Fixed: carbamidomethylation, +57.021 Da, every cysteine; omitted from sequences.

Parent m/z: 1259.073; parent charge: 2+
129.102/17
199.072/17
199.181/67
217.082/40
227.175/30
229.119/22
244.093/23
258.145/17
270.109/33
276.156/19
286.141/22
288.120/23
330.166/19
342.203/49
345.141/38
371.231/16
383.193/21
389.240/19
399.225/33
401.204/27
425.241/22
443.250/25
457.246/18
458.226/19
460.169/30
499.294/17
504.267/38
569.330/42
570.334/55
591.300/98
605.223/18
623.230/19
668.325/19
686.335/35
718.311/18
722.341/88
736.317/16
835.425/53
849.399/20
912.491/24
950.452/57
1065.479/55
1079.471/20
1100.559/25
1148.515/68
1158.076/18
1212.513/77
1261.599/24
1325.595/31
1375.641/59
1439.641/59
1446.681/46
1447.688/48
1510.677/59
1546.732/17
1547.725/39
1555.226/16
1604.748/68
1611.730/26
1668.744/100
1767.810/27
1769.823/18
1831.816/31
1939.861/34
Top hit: LIDTAGDYGTANIM(ox)DDIMSDLEK
Confidence in the match: very strong, 99%
Modifications: oxidation on M14 | Intensity explained: 80% | Cleavages seen: 18 of 22 | Residues the ladder does not order: A5-D7, E22-K23
Peak labels: y15 at 1668.744, y5 at 591.300, y6 at 722.341, y10 at 1212.513, y15-CH4SO at 1604.748, y10-CH4SO at 1148.515, a2 at 199.181, y13 at 1510.677, y12-CH4SO at 1375.641, y12 at 1439.641, y8 at 950.452, y9 at 1065.479, y7 at 835.425, b3 at 342.203, y13-CH4SO M+1 at 1447.688, y13-CH4SO at 1446.681, int. DT at 217.082, y14-CH4SO at 1547.725, int. DTAG at 345.141, y4 at 504.267, b7 at 686.335, y18-CH4SO at 1939.861, int. DTA-H2O at 270.109, y16 at 1831.816, y11 at 1325.595, b2 at 227.175, y16-CH4SO at 1767.810, int. IDTA at 401.204, y14 at 1611.730, b4 at 443.250, y11-CH4SO at 1261.599, int. DTA at 288.120, int. AGD at 244.093, int. ID at 229.119, b4-H2O at 425.241, y20-H2O 2+ at 1079.471, b8 at 849.399, y2 at 276.156, y3 at 389.240, b7-H2O at 668.325, int. IDT at 330.166, y2-H2O at 258.145, int. DT-H2O at 199.072, y1-H2O at 129.102, y3-H2O at 371.231

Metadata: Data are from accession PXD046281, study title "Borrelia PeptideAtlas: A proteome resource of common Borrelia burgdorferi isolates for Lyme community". The sample is from Borreliella burgdorferi. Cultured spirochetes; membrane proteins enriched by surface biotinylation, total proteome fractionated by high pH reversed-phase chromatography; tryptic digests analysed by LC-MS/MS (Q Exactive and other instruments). The sample: run type: fraction series; strain: B31-5A4; extract: total proteome, high pH reversed-phase fractionation; fraction: fraction 14.